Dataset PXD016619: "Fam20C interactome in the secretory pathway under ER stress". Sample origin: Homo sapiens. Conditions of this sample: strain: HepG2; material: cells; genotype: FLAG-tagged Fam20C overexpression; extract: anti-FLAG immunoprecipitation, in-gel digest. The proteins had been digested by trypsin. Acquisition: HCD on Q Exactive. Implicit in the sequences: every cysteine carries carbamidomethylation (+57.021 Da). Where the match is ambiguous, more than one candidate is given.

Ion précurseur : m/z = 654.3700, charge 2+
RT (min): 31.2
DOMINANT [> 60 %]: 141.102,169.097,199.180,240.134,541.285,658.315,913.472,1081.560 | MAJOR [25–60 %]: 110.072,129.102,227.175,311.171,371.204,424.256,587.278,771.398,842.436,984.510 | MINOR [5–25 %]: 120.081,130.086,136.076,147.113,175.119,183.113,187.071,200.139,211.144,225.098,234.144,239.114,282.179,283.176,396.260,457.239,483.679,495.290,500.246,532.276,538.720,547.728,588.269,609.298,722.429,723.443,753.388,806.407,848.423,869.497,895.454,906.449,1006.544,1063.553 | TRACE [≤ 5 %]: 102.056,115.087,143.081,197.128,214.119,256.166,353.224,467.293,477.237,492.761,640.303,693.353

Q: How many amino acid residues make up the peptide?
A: The peptide has 13 residues.

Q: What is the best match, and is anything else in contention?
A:
1) ILPAAALASEHSK [0.99]

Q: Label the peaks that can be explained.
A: 102.056 E immonium, 110.072 H immonium, 115.087 int(AA-28), 129.102 y1-18, 130.086 y1-17, 141.102 int(PA-28), 143.081 int(AA), 147.113 y1, 169.097 int(PA), 199.180 a2, 211.144 int(LP), 214.119 int(AAA), 225.098 int(HS), 227.175 b2, 234.144 y2, 240.134 int(PAA), 256.166 int(AAL), 282.179 int(LPA), 311.171 int(PAAA), 371.204 y3, 424.256 int(PAAAL), 457.239 y9^2+, 492.761 y10^2+, 495.290 int(PAAALA), 500.246 y4, 532.276 y11-18^2+, 541.285 y11^2+, 587.278 y5, 640.303 y6-18, 658.315 y6, 753.388 y7-18, 771.398 y7, 842.436 y8, 913.472 y9, 984.510 y10, 1063.553 y11-18, 1081.560 y11

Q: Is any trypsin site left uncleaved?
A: None present.